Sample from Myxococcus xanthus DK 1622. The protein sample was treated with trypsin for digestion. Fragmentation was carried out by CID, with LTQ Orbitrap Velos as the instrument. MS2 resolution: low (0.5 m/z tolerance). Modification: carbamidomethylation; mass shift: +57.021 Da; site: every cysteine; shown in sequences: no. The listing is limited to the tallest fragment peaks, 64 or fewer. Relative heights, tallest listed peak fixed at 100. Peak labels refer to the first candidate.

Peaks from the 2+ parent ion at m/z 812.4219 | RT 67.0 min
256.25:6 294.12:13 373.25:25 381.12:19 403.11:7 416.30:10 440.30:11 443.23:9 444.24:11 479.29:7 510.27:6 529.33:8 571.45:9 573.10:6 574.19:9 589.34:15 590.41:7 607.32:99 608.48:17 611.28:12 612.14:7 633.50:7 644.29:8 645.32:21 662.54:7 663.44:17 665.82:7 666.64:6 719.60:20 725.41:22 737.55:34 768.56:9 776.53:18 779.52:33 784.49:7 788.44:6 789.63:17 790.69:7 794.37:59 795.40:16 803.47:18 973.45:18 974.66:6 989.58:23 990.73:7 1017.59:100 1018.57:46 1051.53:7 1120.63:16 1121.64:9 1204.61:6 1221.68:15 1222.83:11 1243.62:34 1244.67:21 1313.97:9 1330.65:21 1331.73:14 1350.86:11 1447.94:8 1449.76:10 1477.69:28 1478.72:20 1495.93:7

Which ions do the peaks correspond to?
y2 +FK at 294.12; y3 +S at 381.12; y4 +E at 510.27; y5 +P at 607.32; y8 +RPL at 973.45; y9 +F at 1120.63; y10 +T at 1221.68; y10^2 at 611.28; y12 +VE at 1449.76; y12^2 at 725.41; b4 at 403.11; b9 at 1017.59; b11 +PE at 1243.62; b12 +S at 1330.65; b12^2 at 665.82; b13 +F at 1477.69; y5-H2O at 589.34; y10-NH3 at 1204.61; b3-H2O at 256.25; parent-H2O^2 at 803.47; y5-H2O+i at 590.41; y5+i at 608.48; b9+i at 1018.57; y9+i at 1121.64; y10+i at 1222.83; b11+i at 1244.67; b12+i at 1331.73; b13+i at 1478.72

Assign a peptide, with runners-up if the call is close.
SSVETFRPLPESFK
P(correct): 99%

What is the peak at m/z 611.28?
The annotation at m/z 611.28 is y10^2, which stands for the last 10 residues (TFRPLPESFK), charge 2+.

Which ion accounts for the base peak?
m/z 1017.59 is b9: the first 9 residues (SSVETFRPL), charge 1+.

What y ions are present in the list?
y2, y3, y4, y5, y8, y9, y10 and y12.